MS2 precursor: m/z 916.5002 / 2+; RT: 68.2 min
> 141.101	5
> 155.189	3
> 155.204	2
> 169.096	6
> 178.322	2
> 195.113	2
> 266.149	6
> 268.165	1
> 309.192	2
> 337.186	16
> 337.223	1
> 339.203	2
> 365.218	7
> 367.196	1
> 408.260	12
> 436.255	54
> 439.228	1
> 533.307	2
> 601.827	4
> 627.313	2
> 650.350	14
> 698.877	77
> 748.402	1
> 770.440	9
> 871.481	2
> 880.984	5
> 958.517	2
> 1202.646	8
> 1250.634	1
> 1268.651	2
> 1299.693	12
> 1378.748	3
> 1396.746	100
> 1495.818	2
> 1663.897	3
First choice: APPAVPPPFSTPPISSAAK, very high, 99%
Modified residues: none; Bonds covered: 10 of 18; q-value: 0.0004; Protein: Uncharacterized protein (FGENESH: predicted gene_8.125, A0A0K3CFC6); Location: 418-436; Observed mass: 1830.986 Da
What each peak is: [(770.44, "y8"), (871.48, "y9"), (958.52, "y10"), (1202.65, "y12"), (601.83, "y12 2+"), (1299.69, "y13"), (650.35, "y13 2+"), (1396.75, "y14"), (698.88, "y14 2+"), (1495.82, "y15"), (748.40, "y15 2+"), (1663.90, "y17"), (880.98, "y18 2+"), (169.10, "b2"), (266.15, "b3"), (337.19, "b4"), (436.26, "b5"), (533.31, "b6"), (1378.75, "y14-H2O"), (141.10, "a2"), (309.19, "a4"), (408.26, "a5"), (195.11, "int. PP"), (268.17, "int. PAV"), (365.22, "int. PPAV"), (627.31, "int. PPPFST")]

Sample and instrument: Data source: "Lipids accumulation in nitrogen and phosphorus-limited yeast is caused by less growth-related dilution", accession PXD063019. The study's record names Yarrowia lipolytica and Rhodotorula toruloides. Conditions of this sample: strain: IFO0880; material: cells; method: label-free data-dependent acquisition, Orbitrap Fusion Lumos. For digestion, trypsin was used. Dissociation method: HCD.